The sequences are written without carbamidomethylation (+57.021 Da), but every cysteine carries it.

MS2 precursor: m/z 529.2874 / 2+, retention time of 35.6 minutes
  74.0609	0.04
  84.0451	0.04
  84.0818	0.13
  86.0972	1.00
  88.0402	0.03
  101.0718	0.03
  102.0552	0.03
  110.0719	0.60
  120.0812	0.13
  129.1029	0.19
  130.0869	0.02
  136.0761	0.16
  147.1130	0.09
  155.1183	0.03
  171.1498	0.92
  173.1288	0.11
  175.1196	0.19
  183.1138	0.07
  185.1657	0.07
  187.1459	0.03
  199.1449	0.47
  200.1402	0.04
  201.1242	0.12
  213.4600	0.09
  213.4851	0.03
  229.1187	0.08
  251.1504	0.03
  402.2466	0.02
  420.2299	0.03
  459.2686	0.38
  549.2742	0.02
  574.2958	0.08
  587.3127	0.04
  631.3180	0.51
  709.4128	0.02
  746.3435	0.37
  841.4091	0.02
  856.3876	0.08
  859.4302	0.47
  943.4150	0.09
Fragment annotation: 175.1196 y1, 402.2466 y3, 459.2686 y4, 574.2958 y5, 631.3180 y6, 746.3435 y7, 859.4302 y8, 199.1449 b2, 171.1498 a2, 201.1242 int LD-CO, 229.1187 int LD, 84.0451 immonium Q-NH3, 86.0972 immonium L/I, 88.0402 immonium D, 101.0718 immonium Q
Sequence: VVLDGN[Deamidated]GQVR - 0.99
PTMs: deamidation on N6 | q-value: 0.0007

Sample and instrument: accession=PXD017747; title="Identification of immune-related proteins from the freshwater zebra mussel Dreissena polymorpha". Source species: Dreissena polymorpha. Peptides were generated by digestion with trypsin. The spectra were recorded on Q Exactive HF.